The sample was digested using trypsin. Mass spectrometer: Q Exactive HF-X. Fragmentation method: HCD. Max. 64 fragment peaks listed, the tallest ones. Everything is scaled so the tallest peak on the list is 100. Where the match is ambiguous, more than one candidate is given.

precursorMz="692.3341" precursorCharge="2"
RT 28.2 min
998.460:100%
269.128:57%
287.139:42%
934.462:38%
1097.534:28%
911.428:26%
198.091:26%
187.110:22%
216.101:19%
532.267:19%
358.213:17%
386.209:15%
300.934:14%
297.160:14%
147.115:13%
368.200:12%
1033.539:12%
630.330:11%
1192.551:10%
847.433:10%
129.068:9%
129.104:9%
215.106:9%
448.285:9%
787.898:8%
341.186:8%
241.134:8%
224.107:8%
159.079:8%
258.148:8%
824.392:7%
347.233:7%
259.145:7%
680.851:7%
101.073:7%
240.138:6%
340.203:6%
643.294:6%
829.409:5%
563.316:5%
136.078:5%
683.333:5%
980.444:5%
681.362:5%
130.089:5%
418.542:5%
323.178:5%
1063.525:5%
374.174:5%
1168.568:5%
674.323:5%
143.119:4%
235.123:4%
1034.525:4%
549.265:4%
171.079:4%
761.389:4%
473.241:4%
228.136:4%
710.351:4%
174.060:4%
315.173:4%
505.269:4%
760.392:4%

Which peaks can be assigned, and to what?
y1 147.115
y3 347.233
y4 448.285
y5 563.316
y6 710.351
y7 824.392
y8 911.428
y9 998.460
y10 1097.534
y10 2+ 549.265
y11 1168.568
b2 129.068
b3 216.101
b4 287.139
b5 386.209
b6 473.241
b8 674.323
y1-H2O 129.104
y1-NH3 130.089
y7-CH4SO 760.392
y8-CH4SO 847.433
y9-CH4SO 934.462
y9-H2O 980.444
b3-H2O 198.091
b4-H2O 269.128
b5-H2O 368.200
a2 101.073
a4 259.145
a5 358.213
precursor-H2O 2+ 683.333
internal-AS 159.079
internal-VS 187.110
internal-SAV-H2O 240.138
internal-SAV 258.148

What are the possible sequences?
GASAVSSNM(+15.99)DTSLK, probability 99%

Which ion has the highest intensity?
The peak at m/z 998.460 is the ion y9, which here means the last 9 residues (SSNMDTSLK), charge 1+.

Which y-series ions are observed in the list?
y1, y3, y4, y5, y6, y7, y8, y9, y10 and y11.

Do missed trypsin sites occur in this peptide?
No missed cleavages.